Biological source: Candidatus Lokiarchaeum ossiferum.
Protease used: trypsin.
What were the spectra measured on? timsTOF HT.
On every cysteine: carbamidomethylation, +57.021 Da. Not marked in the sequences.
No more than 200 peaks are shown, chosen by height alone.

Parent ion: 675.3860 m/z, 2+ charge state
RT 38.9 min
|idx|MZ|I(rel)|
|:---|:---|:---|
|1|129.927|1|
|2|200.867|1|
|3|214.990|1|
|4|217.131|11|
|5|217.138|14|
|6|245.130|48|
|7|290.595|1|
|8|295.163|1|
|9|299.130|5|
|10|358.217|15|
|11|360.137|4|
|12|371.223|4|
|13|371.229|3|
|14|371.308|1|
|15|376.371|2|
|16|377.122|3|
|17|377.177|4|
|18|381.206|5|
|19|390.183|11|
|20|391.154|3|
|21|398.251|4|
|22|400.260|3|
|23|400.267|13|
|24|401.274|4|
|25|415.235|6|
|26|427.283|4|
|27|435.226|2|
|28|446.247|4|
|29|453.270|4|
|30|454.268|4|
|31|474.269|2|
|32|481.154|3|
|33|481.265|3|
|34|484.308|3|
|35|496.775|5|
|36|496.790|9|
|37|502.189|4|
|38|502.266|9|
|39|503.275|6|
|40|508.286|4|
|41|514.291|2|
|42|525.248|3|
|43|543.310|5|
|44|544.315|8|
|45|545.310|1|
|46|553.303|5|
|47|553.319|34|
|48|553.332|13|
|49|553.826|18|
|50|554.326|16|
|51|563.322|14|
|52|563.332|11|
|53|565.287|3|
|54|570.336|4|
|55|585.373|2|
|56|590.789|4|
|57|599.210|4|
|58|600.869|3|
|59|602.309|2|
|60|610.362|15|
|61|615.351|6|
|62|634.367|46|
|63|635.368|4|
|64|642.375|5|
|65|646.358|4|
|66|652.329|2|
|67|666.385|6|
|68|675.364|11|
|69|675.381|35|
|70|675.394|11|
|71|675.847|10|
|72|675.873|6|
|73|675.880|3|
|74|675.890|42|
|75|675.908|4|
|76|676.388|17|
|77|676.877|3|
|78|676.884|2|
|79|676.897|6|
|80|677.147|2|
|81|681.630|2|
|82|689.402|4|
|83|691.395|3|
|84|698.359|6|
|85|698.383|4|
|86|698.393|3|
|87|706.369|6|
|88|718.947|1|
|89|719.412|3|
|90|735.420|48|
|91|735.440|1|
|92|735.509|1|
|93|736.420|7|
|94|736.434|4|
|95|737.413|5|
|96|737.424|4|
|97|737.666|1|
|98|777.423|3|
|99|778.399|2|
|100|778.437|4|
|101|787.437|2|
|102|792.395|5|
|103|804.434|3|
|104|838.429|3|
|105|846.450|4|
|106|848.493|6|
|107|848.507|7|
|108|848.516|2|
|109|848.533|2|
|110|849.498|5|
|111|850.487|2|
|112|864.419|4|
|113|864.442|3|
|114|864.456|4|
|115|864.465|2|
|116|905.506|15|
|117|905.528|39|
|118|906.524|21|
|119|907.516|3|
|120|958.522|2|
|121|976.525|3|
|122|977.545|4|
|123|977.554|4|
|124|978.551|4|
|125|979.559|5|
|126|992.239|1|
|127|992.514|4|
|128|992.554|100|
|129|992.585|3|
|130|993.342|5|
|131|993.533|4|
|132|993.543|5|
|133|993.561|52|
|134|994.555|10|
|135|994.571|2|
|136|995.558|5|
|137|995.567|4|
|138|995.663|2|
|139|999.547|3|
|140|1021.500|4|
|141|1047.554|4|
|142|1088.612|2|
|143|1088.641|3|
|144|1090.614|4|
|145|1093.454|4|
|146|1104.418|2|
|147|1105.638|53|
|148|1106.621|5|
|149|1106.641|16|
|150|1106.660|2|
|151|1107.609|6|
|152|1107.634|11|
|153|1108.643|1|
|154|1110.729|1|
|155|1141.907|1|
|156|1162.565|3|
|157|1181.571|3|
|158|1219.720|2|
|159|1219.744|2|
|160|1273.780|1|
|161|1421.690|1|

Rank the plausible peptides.
MIISGLTAYPRK 99%

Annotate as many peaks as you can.
y9+ (992.554), y10+ (1105.638), b2+ (245.130), y6+ (735.420), y5+ (634.367), y8+ (905.528), precursor++ (675.381), y10++ (553.319), y8+ iso1 (906.524), y10++ iso1 (553.826), y10++ iso2 (554.326), y10+ iso1 (1106.641), b3+ (358.217), a2+ (217.138), y3+ (400.267), y4+ (563.332), y10+ iso2 (1107.634), b5+ (502.266), y10-H2O++ (544.315), y6+ iso1 (736.420), b6+ (615.351), precursor-H2O++ (666.385), y7+ (848.493), y9++ (496.775), y3+ iso1 (401.274), y8++ (453.270), y5+ iso1 (635.368), y6+ iso2 (737.424), b10+ (1047.554), int(IISG) (371.229), b7-H2O+ (698.393), y11-H2O++ (600.869), y10-NH3+ (1088.612), b8+ (787.437), y10+ iso3 (1108.643)

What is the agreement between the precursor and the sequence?
The calculated m/z equals 675.3841; accordingly, the error equals +2.8 ppm.